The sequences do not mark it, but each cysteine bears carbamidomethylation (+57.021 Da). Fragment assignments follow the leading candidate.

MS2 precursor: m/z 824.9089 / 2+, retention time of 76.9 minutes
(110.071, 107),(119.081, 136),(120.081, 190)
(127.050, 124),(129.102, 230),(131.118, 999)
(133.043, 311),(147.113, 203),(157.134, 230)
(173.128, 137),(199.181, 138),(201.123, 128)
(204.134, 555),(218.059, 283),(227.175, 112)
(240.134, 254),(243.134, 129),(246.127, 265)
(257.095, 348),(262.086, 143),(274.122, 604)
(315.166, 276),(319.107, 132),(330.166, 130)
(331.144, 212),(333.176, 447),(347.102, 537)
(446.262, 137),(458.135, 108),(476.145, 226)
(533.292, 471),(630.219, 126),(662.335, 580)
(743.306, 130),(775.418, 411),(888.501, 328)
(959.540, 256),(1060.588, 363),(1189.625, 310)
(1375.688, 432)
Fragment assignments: 147.11 y1, 204.13 y2, 333.18 y3, 446.26 y4, 533.29 y5, 662.34 y6, 775.42 y7, 888.50 y8, 959.54 y9, 1060.59 y10, 1189.63 y11, 1375.69 y13, 274.12 b2, 331.14 b3, 129.10 y1-H2O, 315.17 y3-H2O, 743.31 b7-H2O, 246.13 a2, 173.13 int. SI-CO, 199.18 int. LI-CO, 201.12 int. SI, 218.06 int. CG, 227.18 int. LI, 243.13 int. IE, 330.17 int. IES, 347.10 int. CGE, 476.15 int. CGEE, 133.04 imm(C(cam))
Sequence: ICGEETALIESIEGK, almost certain
Mods: only the fixed ones; Elemental formula: C69H117N17O27S; Theoretical neutral mass: 1647.8026 Da; Precursor error: +0.4 ppm; Matched intensity: 74%; Cleavages seen: 13 of 14

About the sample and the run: Source organism: Homo sapiens. The sample: clinical group: histologically normal; time: adult; material: heart; extract: basic reversed-phase peptide fractionation; method: basic reversed-phase fractionation, LTQ Orbitrap Elite; fraction: 04. MS/MS fragmentation: HCD.